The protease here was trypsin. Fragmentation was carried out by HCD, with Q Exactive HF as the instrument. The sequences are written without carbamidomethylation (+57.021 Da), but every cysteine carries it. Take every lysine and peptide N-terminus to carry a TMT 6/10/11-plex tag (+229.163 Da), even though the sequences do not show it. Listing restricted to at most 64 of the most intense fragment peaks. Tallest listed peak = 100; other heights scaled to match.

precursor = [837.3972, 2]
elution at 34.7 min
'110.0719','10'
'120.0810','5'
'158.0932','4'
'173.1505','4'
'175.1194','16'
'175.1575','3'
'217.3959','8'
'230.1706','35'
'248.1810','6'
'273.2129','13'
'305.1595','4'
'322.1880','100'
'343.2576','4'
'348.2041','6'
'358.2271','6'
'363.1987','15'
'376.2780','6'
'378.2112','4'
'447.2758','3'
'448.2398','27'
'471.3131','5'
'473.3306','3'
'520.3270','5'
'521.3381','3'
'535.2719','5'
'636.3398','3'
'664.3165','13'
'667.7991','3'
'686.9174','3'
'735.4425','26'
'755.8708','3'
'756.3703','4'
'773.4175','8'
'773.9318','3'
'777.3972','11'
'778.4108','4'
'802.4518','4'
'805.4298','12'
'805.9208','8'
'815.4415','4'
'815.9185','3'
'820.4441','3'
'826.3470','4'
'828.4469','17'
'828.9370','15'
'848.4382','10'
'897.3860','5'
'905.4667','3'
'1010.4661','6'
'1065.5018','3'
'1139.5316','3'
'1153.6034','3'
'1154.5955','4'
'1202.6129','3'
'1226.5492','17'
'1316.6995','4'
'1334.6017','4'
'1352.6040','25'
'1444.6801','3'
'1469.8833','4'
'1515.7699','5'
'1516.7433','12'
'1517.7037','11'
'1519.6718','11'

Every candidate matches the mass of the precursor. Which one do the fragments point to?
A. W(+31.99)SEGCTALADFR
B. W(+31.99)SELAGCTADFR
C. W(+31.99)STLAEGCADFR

Chosen: B (W(+31.99)SELAGCTADFR). Matches among the b and y ions: 9 for A, 15 for B and 8 for C.

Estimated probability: 90%
Assignments: 120.0810 immonium F, 158.0932 y(1)-NH3, 175.1194 y(1), 230.1706 intact tag, 305.1595 y(2)-NH3, 322.1880 y(2), 448.2398 b(1), 535.2719 b(2), 664.3165 b(3), 777.3972 b(4), 820.4441 a(5), 826.3470 y(7), 848.4382 b(5), 897.3860 y(8), 905.4667 b(6), 1010.4661 y(9), 1065.5018 b(7), 1139.5316 y(10), 1226.5492 y(11), 1334.6017 b(10)-H2O, 1352.6040 b(10)